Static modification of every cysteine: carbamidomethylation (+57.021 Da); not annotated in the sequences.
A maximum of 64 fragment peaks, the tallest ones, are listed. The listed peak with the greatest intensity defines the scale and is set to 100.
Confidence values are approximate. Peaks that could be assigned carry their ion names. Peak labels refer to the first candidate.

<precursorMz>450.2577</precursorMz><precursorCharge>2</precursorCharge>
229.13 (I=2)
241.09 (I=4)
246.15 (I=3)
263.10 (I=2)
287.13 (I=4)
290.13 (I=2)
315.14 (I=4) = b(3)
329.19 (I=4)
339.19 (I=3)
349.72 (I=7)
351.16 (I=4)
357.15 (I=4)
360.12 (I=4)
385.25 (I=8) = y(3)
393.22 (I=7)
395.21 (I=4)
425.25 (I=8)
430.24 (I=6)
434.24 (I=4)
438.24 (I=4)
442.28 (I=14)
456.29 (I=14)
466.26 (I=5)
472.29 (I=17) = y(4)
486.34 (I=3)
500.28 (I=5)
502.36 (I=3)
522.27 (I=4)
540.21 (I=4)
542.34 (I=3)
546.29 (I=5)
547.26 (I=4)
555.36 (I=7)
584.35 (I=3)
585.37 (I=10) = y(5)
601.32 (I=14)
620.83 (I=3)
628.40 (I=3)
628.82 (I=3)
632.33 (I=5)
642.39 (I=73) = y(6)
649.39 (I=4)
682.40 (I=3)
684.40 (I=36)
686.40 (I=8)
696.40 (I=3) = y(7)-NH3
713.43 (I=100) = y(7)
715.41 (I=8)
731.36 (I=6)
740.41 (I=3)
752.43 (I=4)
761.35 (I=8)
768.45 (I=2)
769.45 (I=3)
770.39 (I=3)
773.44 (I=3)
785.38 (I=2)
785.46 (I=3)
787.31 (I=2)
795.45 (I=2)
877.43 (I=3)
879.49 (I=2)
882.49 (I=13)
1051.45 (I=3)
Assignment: WAGISPLR
Chance of being right: 99%
Calculated monoisotopic mass: 898.5025 Da | Mass error: -1.8 ppm | Intensity explained: 42% | Bonds covered: 5 of 7 | From protein: Integrin alpha-7 (ITGA7, Q13683) | Position in protein: 409-416 | Protein's organism: Homo sapiens | Precursor neutral mass: 898.501 Da | Order not shown by the fragments: P6-R8

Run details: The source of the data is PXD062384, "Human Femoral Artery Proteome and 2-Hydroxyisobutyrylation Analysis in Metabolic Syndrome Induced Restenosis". Sample species: Homo sapiens. Proteolytic enzyme: trypsin. Run on timsTOF Pro. The software merged each recognised isotope cluster into one peak at charge 1.